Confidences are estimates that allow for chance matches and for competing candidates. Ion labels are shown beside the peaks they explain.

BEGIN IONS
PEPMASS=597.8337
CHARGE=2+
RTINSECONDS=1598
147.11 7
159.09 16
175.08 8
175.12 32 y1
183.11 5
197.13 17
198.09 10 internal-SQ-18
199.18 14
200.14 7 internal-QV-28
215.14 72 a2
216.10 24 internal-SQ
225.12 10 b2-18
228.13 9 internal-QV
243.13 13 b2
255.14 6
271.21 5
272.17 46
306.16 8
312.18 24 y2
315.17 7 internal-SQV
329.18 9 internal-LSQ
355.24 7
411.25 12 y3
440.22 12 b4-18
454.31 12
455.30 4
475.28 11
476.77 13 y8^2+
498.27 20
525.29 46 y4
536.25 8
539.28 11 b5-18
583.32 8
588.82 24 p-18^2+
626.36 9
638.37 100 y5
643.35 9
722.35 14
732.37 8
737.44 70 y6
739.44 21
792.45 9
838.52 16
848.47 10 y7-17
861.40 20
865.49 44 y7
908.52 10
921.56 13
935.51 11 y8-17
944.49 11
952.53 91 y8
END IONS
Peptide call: ELSQVLNVHR
Assignment confidence: 0.99
Formula: C51H87N17O16
Calculated mass: 1193.6517 Da
Error: +1.0 ppm
Observed mass: 1193.653 Da
Another precursor seems to contribute: LLQVLKPEPR, 2+, precursor 596.87. Ions: y2 272.17, b3 355.24, y4 498.27, y5 626.36, y6 739.44, y7 838.52

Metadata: The sample comes from Arabidopsis thaliana. PSB-D Arabidopsis cell suspension cultures expressing AtEH1-linker-TurboID; biotinylated proteins streptavidin-enriched and digested; LC-MS/MS on Q Exactive; Mascot search; enrichment scored against unrelated-bait TurboID datasets. The peptides come from proteins digested with trypsin. Source instrument: Q Exactive.